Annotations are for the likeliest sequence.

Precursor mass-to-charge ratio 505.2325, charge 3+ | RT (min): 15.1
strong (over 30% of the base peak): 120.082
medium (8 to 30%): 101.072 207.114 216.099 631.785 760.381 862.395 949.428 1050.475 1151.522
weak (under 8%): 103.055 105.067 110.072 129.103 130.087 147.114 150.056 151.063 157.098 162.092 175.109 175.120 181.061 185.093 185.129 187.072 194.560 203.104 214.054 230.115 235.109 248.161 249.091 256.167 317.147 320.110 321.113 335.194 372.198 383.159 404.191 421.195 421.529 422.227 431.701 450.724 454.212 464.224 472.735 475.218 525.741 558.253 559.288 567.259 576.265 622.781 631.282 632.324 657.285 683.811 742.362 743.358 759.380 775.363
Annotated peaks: y1 = 147.114, y2 = 248.161, y3 = 335.194, y4 = 422.227, y5 = 559.288, y7 = 775.363, y8 = 862.395, y8(2+) = 431.701, y9 = 949.428, y9(2+) = 475.218, y10 = 1050.475, y10(2+) = 525.741, y11 = 1151.522, y11(2+) = 576.265, y13(2+) = 683.811, b2 = 235.109, y1-H2O = 129.103, y1-NH3 = 130.087, y4-NH3(2+) = 203.104, y11-H2O(2+) = 567.259, y12-NH3(2+) = 631.785, a2 = 207.114, internal-SQ = 216.099, internal-QT = 230.115, internal-SQT = 317.147, immonium Q = 101.072, immonium H = 110.072, immonium F = 120.082
Suggested sequence: FSQTTSSSQ(deam)HSSTK - confident, 99%
Mods: deamidation on Q9
Matched intensity: 63%
Protein match: Keratin, type II cytoskeletal 2 oral (KRT76, Q01546)
Neutral mass: 1512.676 Da

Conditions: Origin (species): Homo sapiens. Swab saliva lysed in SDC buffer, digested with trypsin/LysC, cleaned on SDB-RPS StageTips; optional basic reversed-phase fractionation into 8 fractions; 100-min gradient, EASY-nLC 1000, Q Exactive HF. The proteins were cleaved with trypsin. Note that fragmentation was by HCD.